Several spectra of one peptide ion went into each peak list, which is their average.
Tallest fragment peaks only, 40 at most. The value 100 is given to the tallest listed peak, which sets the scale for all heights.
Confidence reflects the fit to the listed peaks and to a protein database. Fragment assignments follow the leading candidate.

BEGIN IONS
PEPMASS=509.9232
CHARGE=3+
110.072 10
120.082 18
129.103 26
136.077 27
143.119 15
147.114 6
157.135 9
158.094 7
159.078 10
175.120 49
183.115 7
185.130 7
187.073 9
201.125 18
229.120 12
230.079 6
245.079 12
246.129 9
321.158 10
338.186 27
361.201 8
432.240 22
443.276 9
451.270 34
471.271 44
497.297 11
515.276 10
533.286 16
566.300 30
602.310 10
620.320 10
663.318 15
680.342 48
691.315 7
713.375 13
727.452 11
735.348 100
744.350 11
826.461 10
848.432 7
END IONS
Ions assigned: [(735.348, "b7"), (175.120, "y1"), (680.342, "y5"), (451.270, "y3"), (566.300, "y4"), (136.077, "imm. Y"), (338.186, "y2"), (432.240, "b4"), (120.082, "imm. F"), (201.125, "internal-DL-CO"), (533.286, "b5"), (663.318, "y5-NH3"), (229.120, "internal-DL"), (515.276, "b5-H2O"), (602.310, "b6-H2O"), (321.158, "y2-NH3"), (620.320, "b6"), (361.201, "b3"), (848.432, "b8"), (158.094, "y1-NH3"), (230.079, "internal-ND")]
Peptide call: GRFATSDLNDLYR
Match confidence: 99%
Chemical formula: C66H102N20O22
Calculated mass: 1526.7478 Da
Species: Escherichia coli

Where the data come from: Organism: Escherichia coli. Fragmentation was done with HCD.